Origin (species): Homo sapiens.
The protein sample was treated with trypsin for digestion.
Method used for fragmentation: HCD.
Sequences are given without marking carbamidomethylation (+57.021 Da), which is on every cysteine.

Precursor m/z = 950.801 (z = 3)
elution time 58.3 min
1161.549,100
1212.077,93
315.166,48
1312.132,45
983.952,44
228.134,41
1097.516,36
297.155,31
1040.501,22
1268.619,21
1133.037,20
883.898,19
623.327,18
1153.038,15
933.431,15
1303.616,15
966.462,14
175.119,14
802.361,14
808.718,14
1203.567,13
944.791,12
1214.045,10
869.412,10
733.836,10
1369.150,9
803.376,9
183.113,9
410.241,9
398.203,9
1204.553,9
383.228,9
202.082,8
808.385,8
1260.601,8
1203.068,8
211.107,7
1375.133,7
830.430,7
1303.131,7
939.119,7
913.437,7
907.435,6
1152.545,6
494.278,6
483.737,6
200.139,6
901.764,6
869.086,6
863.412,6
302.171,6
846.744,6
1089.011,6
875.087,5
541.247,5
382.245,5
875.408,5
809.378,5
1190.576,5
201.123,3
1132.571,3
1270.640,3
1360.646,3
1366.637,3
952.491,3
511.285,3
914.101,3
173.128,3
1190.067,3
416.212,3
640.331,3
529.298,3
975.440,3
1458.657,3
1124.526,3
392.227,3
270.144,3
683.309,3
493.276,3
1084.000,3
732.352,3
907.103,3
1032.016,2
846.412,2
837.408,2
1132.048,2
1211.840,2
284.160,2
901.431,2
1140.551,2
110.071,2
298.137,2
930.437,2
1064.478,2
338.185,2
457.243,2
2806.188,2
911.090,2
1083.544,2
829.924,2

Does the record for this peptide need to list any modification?
No, none.

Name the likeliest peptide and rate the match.
INSLTGANITVYHTFHDEVDEYRR
Estimated probability: 99%

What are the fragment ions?
175.119 (y1) | 494.278 (y3) | 623.327 (y4) | 837.408 (y6) | 966.462 (y7) | 483.737 (y7²⁺) | 541.247 (y8²⁺) | 683.309 (y10²⁺) | 733.836 (y11²⁺) | 802.361 (y12²⁺) | 883.898 (y13²⁺) | 933.431 (y14²⁺) | 983.952 (y15²⁺) | 1040.501 (y16²⁺) | 1097.516 (y17²⁺) | 1133.037 (y18²⁺) | 1161.549 (y19²⁺) | 1212.077 (y20²⁺) | 1268.619 (y21²⁺) | 1312.132 (y22²⁺) | 875.087 (y22³⁺) | 1369.150 (y23²⁺) | 228.134 (b2) | 315.166 (b3) | 529.298 (b5) | 1260.601 (b22²⁺) | 1064.478 (y8-NH3) | 975.440 (y15-NH3²⁺) | 1089.011 (y17-NH3²⁺) | 1124.526 (y18-NH3²⁺) | 1152.545 (y19-H2O²⁺) | 1153.038 (y19-NH3²⁺) | 1203.068 (y20-H2O²⁺) | 1203.567 (y20-NH3²⁺) | 1303.131 (y22-H2O²⁺) | 1303.616 (y22-NH3²⁺) | 1360.646 (y23-NH3²⁺) | 211.107 (b2-NH3) | 297.155 (b3-H2O) | 298.137 (b3-NH3) | 410.241 (b4-H2O) | 511.285 (b5-H2O) | 640.331 (b7-NH3) | 200.139 (a2) | 944.791 (precursor-H2O³⁺) | 173.128 (int(SL-CO)) | 183.113 (int(SL-H2O)) | 201.123 (int(SL)) | 202.082 (int(NS)) | 284.160 (int(SLT-H2O)) | 302.171 (int(SLT)) | 416.212 (int(NSLT)) | 110.071 (H immonium)